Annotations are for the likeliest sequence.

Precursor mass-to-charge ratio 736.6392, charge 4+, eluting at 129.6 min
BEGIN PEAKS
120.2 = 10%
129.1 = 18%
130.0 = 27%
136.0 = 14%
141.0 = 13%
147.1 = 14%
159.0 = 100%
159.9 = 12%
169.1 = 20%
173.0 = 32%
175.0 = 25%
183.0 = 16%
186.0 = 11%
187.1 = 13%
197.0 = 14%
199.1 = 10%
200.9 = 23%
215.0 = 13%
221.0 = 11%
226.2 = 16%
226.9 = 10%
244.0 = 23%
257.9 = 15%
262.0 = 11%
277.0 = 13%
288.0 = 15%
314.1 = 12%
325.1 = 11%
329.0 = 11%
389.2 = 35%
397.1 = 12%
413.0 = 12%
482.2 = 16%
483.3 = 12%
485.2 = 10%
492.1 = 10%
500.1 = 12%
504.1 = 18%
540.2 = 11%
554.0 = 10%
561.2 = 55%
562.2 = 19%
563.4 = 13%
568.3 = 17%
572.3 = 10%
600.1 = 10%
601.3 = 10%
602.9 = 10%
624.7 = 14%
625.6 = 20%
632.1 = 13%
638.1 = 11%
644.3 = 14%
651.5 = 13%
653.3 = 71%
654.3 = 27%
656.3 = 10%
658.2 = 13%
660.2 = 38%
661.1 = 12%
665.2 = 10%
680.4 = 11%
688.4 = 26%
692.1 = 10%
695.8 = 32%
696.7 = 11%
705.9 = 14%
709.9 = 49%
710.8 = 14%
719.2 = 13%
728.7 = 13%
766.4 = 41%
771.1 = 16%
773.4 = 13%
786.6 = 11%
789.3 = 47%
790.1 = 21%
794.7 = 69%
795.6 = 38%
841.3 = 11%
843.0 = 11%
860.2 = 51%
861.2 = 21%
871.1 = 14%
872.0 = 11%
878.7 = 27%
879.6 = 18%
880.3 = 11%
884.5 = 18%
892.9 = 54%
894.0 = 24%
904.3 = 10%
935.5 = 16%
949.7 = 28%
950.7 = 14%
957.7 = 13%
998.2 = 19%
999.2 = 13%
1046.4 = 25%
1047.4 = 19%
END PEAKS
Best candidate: unknown

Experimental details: Species sampled: Homo sapiens. Sample details: run type: fraction series; material: subcutaneous adipose tissue; fraction: gel slice 1. Proteolysis was carried out with trypsin. Instrument for these spectra: Orbitrap Fusion Lumos. Fragment m/z values are accurate only to about 0.5.